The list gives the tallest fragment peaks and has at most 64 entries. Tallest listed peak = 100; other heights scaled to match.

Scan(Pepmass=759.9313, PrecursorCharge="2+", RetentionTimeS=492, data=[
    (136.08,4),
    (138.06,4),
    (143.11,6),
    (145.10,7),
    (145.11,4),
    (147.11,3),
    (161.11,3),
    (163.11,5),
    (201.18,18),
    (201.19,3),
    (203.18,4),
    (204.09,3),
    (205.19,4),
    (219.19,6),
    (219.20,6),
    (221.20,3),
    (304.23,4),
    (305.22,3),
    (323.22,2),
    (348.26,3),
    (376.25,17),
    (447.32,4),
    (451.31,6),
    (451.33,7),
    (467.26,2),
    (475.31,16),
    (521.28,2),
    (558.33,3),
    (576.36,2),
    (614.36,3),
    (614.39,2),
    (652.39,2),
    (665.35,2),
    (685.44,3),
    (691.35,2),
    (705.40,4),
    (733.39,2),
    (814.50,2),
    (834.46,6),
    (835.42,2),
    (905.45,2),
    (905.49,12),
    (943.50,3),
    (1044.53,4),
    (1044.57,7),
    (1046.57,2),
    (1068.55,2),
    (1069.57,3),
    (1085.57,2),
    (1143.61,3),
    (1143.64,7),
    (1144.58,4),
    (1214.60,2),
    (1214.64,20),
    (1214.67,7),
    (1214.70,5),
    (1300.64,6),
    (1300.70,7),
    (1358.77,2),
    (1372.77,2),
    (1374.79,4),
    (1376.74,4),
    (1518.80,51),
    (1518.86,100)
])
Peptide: [iTRAQ8plex]-AVTEEAYK[iTRAQ8plex]
Estimated probability: 0.99
Modified residues: an iTRAQ 8-plex tag on the N-terminus and an iTRAQ 8-plex tag on K8
Elemental formula: C54[13C]14H111N15[15N]2O21
Calculated monoisotopic mass: 1517.8551 Da
Precursor mass error: -4.6 ppm
Bond coverage: 7 of 7
Precursor neutral mass: 1517.848 Da
Fragment annotation: y1+ at 451.31, y2+ at 614.39, y5+ at 943.50, y6+ at 1044.57, y7+ at 1143.61, b1+ at 376.25, b2+ at 475.31, b3+ at 576.36, b4+ at 705.40, b5+ at 834.46, b6+ at 905.49, b7+ at 1068.55, a1+ at 348.26, a2+ at 447.32, parent+ at 1518.86, immonium Y at 136.08

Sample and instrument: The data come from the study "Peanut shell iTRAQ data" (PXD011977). Sample: Arachis hypogaea. Experimental condition: run type: fraction series; material: shell; extract: high-pH reversed-phase peptide fraction; itraq channels: mixed treatment conditions. Protease: trypsin. Instrument | TripleTOF 5600.